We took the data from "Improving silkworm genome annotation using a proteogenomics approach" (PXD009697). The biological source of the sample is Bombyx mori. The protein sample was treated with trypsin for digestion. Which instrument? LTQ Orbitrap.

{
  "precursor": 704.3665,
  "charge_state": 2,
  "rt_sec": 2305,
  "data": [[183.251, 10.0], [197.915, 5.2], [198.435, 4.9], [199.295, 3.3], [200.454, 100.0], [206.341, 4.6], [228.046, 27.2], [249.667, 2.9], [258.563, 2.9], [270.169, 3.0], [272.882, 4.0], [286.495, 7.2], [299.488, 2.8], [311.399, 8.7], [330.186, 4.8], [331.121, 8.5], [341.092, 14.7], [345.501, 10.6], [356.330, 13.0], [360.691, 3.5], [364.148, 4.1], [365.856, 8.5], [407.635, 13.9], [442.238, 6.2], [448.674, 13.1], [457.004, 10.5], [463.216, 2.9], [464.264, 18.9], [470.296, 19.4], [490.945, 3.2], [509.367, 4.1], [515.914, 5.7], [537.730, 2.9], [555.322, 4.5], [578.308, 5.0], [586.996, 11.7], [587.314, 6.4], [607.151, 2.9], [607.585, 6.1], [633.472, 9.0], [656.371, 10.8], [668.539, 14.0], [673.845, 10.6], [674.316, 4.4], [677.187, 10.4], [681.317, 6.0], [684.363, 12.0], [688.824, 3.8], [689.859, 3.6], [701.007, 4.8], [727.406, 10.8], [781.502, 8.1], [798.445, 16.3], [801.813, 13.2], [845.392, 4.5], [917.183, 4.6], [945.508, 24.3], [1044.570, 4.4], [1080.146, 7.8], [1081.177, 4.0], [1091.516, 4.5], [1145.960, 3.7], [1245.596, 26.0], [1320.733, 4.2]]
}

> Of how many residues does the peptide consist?
Its length is 13 residues.

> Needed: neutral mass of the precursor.
A neutral mass of 1406.718 Da follows from (m/z − 1.00728) × 2.

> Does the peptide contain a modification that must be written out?
No modification to report.

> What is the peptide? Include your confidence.
AYEVFAATITHGK, probability 0.99

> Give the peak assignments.
945.508 -> y9; 798.445 -> y8; 656.371 -> y6; 727.406 -> y7; 587.314 -> y11^2+; 442.238 -> y4; 681.317 -> b6; 578.308 -> y11-H2O^2+; 555.322 -> y5; 1044.570 -> y10; 364.148 -> b3; 463.216 -> b4

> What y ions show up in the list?
y4, y5, y6, y7, y8, y9, y10 and y11.

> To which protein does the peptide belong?
Triacylglycerol lipase (692849, Q2F644), residues 234 to 246 (shared; other genes: 2).